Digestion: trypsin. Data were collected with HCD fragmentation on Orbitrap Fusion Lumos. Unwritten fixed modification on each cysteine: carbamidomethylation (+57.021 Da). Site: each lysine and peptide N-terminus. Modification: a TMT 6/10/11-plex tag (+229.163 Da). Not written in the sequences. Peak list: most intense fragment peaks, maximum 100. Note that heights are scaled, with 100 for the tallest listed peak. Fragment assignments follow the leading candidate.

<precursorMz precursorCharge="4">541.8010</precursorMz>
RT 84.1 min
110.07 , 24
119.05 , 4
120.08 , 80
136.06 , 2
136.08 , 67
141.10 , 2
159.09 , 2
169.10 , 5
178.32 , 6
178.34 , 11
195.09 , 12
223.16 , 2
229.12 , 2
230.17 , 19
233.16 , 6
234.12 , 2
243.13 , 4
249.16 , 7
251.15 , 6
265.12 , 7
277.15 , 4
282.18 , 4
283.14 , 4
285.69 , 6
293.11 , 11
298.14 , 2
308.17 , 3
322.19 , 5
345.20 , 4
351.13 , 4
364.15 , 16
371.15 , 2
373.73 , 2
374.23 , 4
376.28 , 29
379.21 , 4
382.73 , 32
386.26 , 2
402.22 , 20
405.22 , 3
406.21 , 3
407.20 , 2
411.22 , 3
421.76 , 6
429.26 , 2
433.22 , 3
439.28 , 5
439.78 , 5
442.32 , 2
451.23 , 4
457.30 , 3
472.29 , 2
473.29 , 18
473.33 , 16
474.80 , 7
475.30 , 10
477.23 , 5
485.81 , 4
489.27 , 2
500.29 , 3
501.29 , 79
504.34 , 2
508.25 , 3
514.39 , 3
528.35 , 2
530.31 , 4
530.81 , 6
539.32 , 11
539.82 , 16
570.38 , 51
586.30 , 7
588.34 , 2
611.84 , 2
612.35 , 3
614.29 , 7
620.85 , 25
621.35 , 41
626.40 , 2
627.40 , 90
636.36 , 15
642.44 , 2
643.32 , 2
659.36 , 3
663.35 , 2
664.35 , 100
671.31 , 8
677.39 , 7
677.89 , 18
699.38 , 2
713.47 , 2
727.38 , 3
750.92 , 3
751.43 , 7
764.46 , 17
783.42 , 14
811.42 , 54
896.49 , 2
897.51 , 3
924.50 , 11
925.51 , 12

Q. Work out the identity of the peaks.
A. 376.28 [y1 +K], 473.33 [y2 +P], 570.38 [y3 +P], 285.69 [y3^2], 627.40 [y4 +G], 764.46 [y5 +H], 382.73 [y5^2], 439.28 [y6^2 +L], 474.80 [y7^2 +A], 539.32 [y8^2 +E], 620.85 [y9^2 +Y], 677.39 [y10^2 +L], 750.92 [y11^2 +F], 345.20 [b1 +D], 402.22 [b2 +G], 501.29 [b3 +V], 664.35 [b4 +Y], 811.42 [b5 +F], 924.50 [b6 +L], 530.31 [y8-H2O^2], 611.84 [y9-H2O^2], 374.23 [a2], 473.29 [a3], 636.36 [a4], 783.42 [a5], 195.09 [int. HG], 223.16 [int. LH-CO], 249.16 [int. LY-CO], 251.15 [int. LH], 265.12 [int. YE-CO], 277.15 [int. LY], 293.11 [int. YE], 308.17 [int. LHG], 322.19 [int. ALH], 364.15 [int. YEA], 379.21 [int. ALHG], 405.22 [int. LHGP], 451.23 [int. EALH], 477.23 [int. LYEA], 110.07 [imm H], 120.08 [imm F], 136.08 [imm Y], 230.17 [intact tag], 439.78 [y6^2 iso1], 612.35 [y9-H2O^2 iso1], 925.51 [b6 iso1]

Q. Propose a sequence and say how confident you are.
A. DGVYFLYEALHGPPK, firm

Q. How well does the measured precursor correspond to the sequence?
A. Error in ppm: -1.0 (calculated m/z 541.8015).

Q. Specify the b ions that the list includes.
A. b1, b2, b3, b4, b5 and b6.